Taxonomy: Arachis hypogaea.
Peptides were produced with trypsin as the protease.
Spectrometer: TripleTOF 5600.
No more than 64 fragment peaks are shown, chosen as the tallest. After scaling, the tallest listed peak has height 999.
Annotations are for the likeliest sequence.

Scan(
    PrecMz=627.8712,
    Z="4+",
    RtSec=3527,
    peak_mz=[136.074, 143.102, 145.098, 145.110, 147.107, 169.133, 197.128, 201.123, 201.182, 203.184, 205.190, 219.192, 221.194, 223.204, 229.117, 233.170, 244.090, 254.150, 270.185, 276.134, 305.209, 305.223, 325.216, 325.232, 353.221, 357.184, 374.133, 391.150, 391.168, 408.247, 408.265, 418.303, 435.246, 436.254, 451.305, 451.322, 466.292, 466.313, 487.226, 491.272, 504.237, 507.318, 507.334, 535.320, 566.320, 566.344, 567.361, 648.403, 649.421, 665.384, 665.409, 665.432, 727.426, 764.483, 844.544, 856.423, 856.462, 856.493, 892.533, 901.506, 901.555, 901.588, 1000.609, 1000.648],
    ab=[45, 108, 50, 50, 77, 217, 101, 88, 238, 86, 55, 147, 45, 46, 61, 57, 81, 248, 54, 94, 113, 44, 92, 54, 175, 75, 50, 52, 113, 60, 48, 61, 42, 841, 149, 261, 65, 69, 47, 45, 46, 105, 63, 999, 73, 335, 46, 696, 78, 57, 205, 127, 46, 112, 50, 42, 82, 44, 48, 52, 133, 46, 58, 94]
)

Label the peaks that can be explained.
y1 +K[iTRAQ8plex] = 451.322, y2 +D = 566.344, y3 +V = 665.409, y4 +V = 764.483, y5 +Q = 892.533, b1 +[iTRAQ8plex]-M = 436.254, b2 +V = 535.320, b3 +I = 648.403, b6 +PVG = 901.555, b7 +V = 1000.609, a1 = 408.265, a2 = 507.334, internal-PV-CO = 169.133, internal-PV = 197.128, internal-DL-CO = 201.123, internal-DL = 229.117, internal-QD = 244.090, internal-PVG = 254.150, internal-FQ = 276.134

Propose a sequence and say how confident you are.
[iTRAQ8plex]-MVIPVGVLFQDLQVVDK[iTRAQ8plex] 0.99

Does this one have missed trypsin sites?
Missed sites: 0.

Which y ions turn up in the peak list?
y1, y2, y3, y4 and y5.

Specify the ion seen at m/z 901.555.
The peak at m/z 901.555 comes from b6, that is, the first 6 residues (MVIPVG), charge 1+.